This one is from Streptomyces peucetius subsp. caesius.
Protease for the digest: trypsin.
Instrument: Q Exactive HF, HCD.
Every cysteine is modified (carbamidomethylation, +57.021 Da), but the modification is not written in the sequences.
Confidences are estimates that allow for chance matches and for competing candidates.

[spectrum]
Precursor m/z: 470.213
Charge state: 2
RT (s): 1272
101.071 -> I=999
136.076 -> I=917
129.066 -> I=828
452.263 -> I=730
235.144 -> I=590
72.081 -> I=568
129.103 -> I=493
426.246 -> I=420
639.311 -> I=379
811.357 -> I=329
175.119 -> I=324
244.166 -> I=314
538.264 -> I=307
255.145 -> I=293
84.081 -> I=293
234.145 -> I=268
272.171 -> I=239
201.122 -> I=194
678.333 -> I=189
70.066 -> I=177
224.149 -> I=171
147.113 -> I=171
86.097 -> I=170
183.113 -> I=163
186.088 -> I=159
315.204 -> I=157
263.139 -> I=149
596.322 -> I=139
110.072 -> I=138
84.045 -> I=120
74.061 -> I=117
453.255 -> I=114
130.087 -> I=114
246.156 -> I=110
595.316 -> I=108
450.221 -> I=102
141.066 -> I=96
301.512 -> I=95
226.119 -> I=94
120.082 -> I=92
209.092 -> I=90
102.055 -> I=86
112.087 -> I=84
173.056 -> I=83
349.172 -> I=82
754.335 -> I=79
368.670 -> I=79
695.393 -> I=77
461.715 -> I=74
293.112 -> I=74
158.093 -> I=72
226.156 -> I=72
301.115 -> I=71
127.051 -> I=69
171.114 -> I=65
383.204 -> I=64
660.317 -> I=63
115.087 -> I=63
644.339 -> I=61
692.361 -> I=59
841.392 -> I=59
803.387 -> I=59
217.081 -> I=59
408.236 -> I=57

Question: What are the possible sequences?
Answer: GAGDTSRFE
Probability correct: 0.99
Competing matches: none

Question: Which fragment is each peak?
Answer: 538.264: y4, 639.311: y5, 754.335: y6, 811.357: y7, 129.066: b2, 186.088: b3, 301.115: b4, 368.670: y6-H2O(2+), 101.071: a2, 158.093: a3, 74.061: Imm-T, 84.045: Imm-E-H2O, 102.055: Imm-E, 112.087: Imm-R-NH3, 120.082: Imm-F
Probably mixed in: VYEVTDSK (2+), giving 147.113: y1, 234.145: y2, 263.139: b2, 349.172: y3, 450.221: y4, 678.333: y6, 841.392: y7